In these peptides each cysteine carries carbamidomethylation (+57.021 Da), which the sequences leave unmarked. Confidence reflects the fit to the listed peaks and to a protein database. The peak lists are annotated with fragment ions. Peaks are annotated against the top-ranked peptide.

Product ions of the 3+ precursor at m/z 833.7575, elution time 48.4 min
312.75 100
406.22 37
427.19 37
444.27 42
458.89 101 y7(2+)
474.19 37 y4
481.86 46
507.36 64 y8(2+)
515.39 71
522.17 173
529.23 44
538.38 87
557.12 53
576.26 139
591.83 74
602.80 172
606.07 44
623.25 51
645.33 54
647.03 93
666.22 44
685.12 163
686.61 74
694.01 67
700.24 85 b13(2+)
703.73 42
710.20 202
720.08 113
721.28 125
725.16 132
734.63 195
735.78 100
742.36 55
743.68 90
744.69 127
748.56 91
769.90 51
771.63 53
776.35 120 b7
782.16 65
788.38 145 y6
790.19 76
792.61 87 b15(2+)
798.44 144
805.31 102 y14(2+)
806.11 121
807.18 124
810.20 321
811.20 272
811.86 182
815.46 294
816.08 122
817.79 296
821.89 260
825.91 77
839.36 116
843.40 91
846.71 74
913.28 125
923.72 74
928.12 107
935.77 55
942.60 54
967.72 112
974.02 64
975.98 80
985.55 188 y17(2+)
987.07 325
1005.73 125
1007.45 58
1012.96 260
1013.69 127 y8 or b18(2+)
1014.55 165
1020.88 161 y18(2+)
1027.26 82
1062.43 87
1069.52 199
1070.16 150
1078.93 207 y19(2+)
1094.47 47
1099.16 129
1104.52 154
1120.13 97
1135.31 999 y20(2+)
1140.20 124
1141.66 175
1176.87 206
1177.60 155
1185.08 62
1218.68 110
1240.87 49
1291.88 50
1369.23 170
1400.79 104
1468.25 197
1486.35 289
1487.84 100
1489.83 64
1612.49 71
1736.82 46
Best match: VMLDAVFNHIGDSSPQWQDVLK 99%
PTMs: none
Elemental formula: C112H171N29O34S
Monoisotopic mass: 2498.2264 Da
Precursor mass error: +9.7 ppm
Backbone bonds with an ion: 11 of 21
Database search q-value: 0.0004
Protein: Glycosidase (C8U37_104101, A0A2T5INQ6)
Precursor neutral mass: 2498.251 Da
Residues whose order the peaks leave open: V1-M2, V6-F7, H9-S13, W17-Q18, D19-K22

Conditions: The sample was prepared from Trichococcus patagoniensis. The sample: strain: DSM 18806T; material: cells; treatment: growth at 0 °C; extract: French press lysate, in-gel tryptic digest; fraction: gel slice b. Protease used: trypsin. Acquired on LTQ Orbitrap with CID. Fragment masses are of low resolution, good to about 0.5 m/z.